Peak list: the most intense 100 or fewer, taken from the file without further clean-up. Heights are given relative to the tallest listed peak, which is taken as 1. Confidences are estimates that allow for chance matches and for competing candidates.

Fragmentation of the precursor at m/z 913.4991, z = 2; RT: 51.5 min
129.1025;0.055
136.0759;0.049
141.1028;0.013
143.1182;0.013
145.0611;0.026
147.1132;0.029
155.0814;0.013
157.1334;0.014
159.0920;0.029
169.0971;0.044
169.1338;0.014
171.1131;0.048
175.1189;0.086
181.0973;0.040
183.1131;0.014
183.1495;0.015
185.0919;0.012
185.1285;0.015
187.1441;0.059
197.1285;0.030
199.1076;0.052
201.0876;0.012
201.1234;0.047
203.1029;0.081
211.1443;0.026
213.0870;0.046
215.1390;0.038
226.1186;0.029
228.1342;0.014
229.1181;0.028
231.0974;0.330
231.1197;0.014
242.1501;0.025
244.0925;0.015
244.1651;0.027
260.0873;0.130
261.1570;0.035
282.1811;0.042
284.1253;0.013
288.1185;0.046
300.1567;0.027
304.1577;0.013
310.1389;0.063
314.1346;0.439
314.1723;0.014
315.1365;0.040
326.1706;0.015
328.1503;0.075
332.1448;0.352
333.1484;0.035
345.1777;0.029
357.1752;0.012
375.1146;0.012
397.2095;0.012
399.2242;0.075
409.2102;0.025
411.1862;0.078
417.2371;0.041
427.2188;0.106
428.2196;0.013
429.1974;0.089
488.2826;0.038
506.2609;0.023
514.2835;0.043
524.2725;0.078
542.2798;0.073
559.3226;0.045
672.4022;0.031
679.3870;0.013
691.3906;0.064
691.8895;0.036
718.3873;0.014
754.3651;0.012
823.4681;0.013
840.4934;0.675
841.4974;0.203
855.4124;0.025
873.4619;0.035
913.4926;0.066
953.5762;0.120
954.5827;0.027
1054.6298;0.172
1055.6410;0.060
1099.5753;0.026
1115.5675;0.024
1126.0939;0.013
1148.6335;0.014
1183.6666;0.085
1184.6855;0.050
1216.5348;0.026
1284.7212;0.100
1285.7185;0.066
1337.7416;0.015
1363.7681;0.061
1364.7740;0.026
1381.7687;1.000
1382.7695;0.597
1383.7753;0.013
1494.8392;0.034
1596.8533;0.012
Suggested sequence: TETLPTETLPALAALER, 0.99
PTMs: none
Mass error: +0.2 ppm
Explained intensity: 82%
Bonds covered: 13 of 16
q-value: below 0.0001
Observed mass: 1824.984 Da
What each peak is: 175.1189 -> y(1) | 304.1577 -> y(2) | 488.2826 -> y(4) | 559.3226 -> y(5) | 672.4022 -> y(6) | 840.4934 -> y(8) | 953.5762 -> y(9) | 1054.6298 -> y(10) | 1183.6666 -> y(11) | 1284.7212 -> y(12) | 1381.7687 -> y(13) | 691.3906 -> y(13)^2+ | 1494.8392 -> y(14) | 231.0974 -> b(2) | 332.1448 -> b(3) | 542.2798 -> b(5) | 823.4681 -> y(8)-NH3 | 1363.7681 -> y(13)-H2O | 213.0870 -> b(2)-H2O | 314.1346 -> b(3)-H2O | 427.2188 -> b(4)-H2O | 524.2725 -> b(5)-H2O | 754.3651 -> b(7)-H2O | 855.4124 -> b(8)-H2O | 203.1029 -> a(2) | 514.2835 -> a(5) | 913.4926 -> precursor^2+ | 141.1028 -> internal-PA-CO | 157.1334 -> internal-AL-CO | 169.0971 -> internal-PA | 171.1131 -> internal-PT-CO | 181.0973 -> internal-PT-H2O | 183.1495 -> internal-LP-CO | 185.1285 -> internal-AL | 187.1441 -> internal-TL-CO | 197.1285 -> internal-TL-H2O | 199.1076 -> internal-PT | 211.1443 -> internal-LP | 215.1390 -> internal-TL | 282.1811 -> internal-LPA | 310.1389 -> internal-PTE-H2O | 314.1723 -> internal-ALE | 328.1503 -> internal-PTE | 429.1974 -> internal-PTET | 315.1365 -> b(3)-H2O iso1 | 333.1484 -> b(3) iso1 | 428.2196 -> b(4)-H2O iso1 | 691.8895 -> y(13)^2+ iso1 | 841.4974 -> y(8) iso1 | 954.5827 -> y(9) iso1 | 1055.6410 -> y(10) iso1 | 1285.7185 -> y(12) iso1 | 1364.7740 -> y(13)-H2O iso1 | 1382.7695 -> y(13) iso1 | 1383.7753 -> y(13) iso2

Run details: Digested with trypsin. Spectrometer: Q Exactive.